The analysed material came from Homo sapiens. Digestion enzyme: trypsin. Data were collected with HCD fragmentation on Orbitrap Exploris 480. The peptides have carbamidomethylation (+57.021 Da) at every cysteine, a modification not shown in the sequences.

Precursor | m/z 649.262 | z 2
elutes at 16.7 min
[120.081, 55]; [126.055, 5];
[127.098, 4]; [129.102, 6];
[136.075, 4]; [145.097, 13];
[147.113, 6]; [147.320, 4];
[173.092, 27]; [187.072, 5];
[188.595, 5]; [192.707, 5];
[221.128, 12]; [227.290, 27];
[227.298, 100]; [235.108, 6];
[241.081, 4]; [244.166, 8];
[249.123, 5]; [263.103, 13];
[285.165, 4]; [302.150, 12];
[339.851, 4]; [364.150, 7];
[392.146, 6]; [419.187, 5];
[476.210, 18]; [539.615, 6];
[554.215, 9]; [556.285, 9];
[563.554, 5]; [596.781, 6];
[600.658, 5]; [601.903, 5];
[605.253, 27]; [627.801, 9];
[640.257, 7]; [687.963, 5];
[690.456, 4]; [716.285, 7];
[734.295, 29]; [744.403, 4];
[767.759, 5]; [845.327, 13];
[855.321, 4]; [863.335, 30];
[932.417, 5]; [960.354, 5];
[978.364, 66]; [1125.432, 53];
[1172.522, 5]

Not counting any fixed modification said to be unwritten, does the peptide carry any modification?
Modifications to report: none.

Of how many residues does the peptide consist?
Number of residues: 11.

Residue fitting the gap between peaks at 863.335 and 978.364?
A difference of 115.029 is observed; it matches aspartate (D), residue mass 115.027.

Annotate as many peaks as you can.
- y3 +RDE, 419.19
- y4 +G, 476.21
- y5 +E, 605.25
- y6 +E, 734.30
- y7 +E, 863.34
- y8 +D, 978.36
- y9 +F, 1125.43
- b2 +AT, 173.09
- y6-H2O, 716.29
- y7-H2O, 845.33
- y8-H2O, 960.35
- y9-H2O++, 554.22
- b3-H2O, 302.15
- a2, 145.10
- p-H2O++, 640.26
- int(EG), 187.07
- int(TF-CO), 221.13
- int(FD-CO), 235.11
- int(TF), 249.12
- int(FD), 263.10
- int(TFD), 364.15
- int(FDE), 392.15
- immonium F, 120.08

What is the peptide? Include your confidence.
ATFDEEEGRDE
Conf.: 0.99

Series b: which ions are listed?
b2.

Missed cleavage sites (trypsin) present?
missed=1; after R9.

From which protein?
Band 3 anion transport protein (SLC4A1, P02730), residues 893 to 903.

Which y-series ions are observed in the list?
y3, y4, y5, y6, y7, y8 and y9.